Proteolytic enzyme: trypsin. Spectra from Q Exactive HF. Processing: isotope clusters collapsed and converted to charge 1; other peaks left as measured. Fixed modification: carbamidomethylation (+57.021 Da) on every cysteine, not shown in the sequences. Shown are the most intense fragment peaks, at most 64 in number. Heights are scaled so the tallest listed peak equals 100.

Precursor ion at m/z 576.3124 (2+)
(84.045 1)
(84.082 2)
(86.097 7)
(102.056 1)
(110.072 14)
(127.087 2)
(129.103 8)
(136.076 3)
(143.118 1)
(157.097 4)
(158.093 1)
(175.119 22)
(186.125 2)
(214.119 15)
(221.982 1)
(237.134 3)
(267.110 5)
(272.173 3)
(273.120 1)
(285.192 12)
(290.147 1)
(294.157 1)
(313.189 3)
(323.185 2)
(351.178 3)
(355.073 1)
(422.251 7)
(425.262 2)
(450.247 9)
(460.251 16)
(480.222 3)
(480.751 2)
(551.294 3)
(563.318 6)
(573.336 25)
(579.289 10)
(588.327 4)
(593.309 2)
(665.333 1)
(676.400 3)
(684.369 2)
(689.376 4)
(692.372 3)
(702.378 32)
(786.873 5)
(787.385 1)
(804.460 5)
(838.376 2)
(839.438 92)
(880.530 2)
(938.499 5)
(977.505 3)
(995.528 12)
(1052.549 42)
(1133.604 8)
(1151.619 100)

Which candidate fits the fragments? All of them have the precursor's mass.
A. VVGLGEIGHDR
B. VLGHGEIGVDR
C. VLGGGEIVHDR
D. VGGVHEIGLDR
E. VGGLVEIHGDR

D - VGGVHEIGLDR. Matches among the b and y ions: 4 for A, 5 for B, 4 for C, 16 for D and 8 for E.

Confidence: 99%
Assigned peaks: 175.12: y1; 290.15: y2; 460.25: y4; 573.34: y5; 702.38: y6; 839.44: y7; 938.50: y8; 995.53: y9; 1052.55: y10; 157.10: b2; 214.12: b3; 313.19: b4; 450.25: b5; 579.29: b6; 692.37: b7; 977.51: b10; 158.09: y1-17; 273.12: y2-17; 684.37: y6-18; 129.10: a2; 186.13: a3; 285.19: a4; 422.25: a5; 551.29: a6; 1151.62: precursor; 237.13: internal VH; 267.11: internal HE; 294.16: internal GVH; 351.18: internal GGVH; 84.05: imm. E-18; 86.10: imm. L/I; 102.06: imm. E; 110.07: imm. H